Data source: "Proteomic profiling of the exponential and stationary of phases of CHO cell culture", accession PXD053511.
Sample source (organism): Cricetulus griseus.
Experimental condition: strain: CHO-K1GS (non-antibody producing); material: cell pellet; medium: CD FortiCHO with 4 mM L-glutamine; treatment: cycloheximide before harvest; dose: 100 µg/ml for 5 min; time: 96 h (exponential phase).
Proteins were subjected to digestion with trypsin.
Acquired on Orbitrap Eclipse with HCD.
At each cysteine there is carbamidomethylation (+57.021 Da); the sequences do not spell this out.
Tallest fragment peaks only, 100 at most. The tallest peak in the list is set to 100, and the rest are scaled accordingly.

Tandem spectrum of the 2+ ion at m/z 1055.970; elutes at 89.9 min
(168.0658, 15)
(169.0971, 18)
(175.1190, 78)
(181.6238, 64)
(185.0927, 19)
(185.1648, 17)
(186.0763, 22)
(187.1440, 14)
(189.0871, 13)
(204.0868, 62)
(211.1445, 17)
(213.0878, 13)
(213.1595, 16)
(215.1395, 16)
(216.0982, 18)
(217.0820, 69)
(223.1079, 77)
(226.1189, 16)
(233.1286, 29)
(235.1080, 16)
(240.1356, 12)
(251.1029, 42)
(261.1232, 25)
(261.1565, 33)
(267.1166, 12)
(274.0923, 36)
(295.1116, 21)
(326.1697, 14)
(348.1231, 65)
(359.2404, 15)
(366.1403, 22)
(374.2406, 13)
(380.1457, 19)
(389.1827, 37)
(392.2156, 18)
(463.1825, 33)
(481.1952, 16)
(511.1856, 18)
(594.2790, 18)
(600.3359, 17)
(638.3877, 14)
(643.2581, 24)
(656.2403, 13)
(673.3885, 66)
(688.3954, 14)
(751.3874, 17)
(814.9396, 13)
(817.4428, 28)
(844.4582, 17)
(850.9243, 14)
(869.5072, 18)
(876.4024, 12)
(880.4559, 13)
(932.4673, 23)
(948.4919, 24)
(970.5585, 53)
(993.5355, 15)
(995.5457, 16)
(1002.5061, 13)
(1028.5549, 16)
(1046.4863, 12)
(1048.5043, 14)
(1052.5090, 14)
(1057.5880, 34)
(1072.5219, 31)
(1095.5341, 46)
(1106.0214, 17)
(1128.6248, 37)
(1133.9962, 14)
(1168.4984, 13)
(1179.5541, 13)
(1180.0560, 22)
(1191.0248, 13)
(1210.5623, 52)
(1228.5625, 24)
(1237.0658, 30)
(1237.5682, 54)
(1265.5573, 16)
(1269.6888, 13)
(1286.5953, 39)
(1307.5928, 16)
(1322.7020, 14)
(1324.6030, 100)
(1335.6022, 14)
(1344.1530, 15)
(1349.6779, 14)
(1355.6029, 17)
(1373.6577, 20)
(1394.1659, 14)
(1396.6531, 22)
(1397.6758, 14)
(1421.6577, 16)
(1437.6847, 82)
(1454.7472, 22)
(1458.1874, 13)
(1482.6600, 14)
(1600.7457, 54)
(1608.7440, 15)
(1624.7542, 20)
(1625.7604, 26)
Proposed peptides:
#1 SEMYYLNDYDESLEALR (confidence 0.99)
Mods: none
Theoretical neutral mass: 2109.9201 Da
Intensity explained: 26%
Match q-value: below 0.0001
Protein match: Vacuolar protein sorting-associated protein 13A isoform X4 (Vps13a, A0A9J7FLN3)
Taxon: Cricetulus griseus
Precursor neutral mass: 2109.925 Da
Ion assignments: 175.12 -> y1, 189.09 -> a2, 217.08 -> b2, 348.12 -> b3, 359.24 -> y3, 511.19 -> b4, 656.24 -> b5-H2O, 688.40 -> y6, 817.44 -> y7, 932.47 -> y8, 1095.53 -> y9, 1210.56 -> y10, 1324.60 -> y11, 1437.68 -> y12, 1600.75 -> y13